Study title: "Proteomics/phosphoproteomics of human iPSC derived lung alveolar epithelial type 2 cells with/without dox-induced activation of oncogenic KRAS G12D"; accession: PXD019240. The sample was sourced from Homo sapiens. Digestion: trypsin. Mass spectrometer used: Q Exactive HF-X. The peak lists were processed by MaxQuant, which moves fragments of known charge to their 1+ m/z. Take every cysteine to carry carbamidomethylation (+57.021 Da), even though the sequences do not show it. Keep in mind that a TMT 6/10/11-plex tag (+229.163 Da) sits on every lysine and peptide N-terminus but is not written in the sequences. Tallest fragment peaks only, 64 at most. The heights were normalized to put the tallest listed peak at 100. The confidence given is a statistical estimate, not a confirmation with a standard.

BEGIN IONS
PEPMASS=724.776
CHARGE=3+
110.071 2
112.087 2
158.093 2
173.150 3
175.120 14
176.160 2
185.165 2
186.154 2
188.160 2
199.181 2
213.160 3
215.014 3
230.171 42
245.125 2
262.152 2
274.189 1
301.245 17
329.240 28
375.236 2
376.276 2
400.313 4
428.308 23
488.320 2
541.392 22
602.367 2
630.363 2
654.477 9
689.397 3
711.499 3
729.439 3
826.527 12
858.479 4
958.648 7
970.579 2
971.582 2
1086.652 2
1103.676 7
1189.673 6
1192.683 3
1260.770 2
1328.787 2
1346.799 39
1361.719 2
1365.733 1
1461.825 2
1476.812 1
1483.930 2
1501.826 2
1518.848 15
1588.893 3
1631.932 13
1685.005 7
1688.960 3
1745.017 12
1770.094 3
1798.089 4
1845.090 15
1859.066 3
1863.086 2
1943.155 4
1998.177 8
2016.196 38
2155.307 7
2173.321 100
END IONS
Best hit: VVLIGDSGVGKSNLLSR
Reliability: 99%
Modified residues: only the fixed ones
Backbone bonds with an ion: 14 of 16
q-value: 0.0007
Precursor neutral mass: 2171.306 Da
Order not shown by the fragments: S7-G8, G10-K11
Identified fragments: 112.087 [immonium R-17], 158.093 [y1-17], 175.120 [y1], 185.165 [internal VL-28], 213.160 [internal VL], 230.171 [cleaved tag], 245.125 [y2-17], 262.152 [y2], 301.245 [a1], 329.240 [b1], 375.236 [y3], 400.313 [a2], 428.308 [b2], 488.320 [y4], 541.392 [b3], 602.367 [y5], 654.477 [b4], 689.397 [y6], 711.499 [b5], 826.527 [b6], 970.579 [b8], 971.582 [b8 iso1], 1086.652 [y8-17], 1103.676 [y8], 1328.787 [y11-18], 1346.799 [y11], 1461.825 [y12], 1483.930 [b11], 1501.826 [y13-17], 1518.848 [y13], 1631.932 [y14], 1685.005 [b13], 1745.017 [y15], 1770.094 [a14], 1798.089 [b14]